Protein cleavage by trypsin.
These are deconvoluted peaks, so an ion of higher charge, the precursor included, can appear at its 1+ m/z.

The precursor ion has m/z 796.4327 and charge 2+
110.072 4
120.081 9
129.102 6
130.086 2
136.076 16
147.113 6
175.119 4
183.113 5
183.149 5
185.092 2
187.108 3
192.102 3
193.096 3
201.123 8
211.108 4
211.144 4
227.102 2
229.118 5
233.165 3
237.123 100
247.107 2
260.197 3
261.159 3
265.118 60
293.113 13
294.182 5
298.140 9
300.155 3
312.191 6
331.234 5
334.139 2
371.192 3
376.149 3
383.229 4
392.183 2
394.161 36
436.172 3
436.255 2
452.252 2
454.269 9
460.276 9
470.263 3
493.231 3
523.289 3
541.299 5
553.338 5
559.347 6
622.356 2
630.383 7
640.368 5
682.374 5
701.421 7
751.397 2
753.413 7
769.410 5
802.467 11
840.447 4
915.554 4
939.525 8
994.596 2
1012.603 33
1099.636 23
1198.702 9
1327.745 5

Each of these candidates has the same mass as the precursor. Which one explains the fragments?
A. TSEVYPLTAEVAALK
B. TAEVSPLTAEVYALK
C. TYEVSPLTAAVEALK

C, peptide TYEVSPLTAAVEALK. Match counts for b and y ions: 8 for A, 3 for B and 16 for C.

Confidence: near certain, 99%
Annotated peaks: 147.113 (y1); 260.197 (y2); 331.234 (y3); 460.276 (y4); 559.347 (y5); 630.383 (y6); 701.421 (y7); 802.467 (y8); 915.554 (y9); 1012.603 (y10); 1099.636 (y11); 1198.702 (y12); 1327.745 (y13); 265.118 (b2); 394.161 (b3); 493.231 (b4); 129.102 (y1-H2O); 130.086 (y1-NH3); 994.596 (y10-H2O); 247.107 (b2-H2O); 376.149 (b3-H2O); 237.123 (a2); 183.149 (int(PL-CO)); 185.092 (int(SP)); 187.108 (int(VS)); 201.123 (int(EV-CO)); 211.108 (int(EV-H2O)); 211.144 (int(PL)); 229.118 (int(EV)); 293.113 (int(YE)); 294.182 (int(PLT-H2O)); 300.155 (int(AVE)); 312.191 (int(PLT)); 371.192 (int(AAVE)); 383.229 (int(PLTA)); 392.183 (int(YEV)); 454.269 (int(PLTAA)); 553.338 (int(PLTAAV)); 136.076 (immonium Y)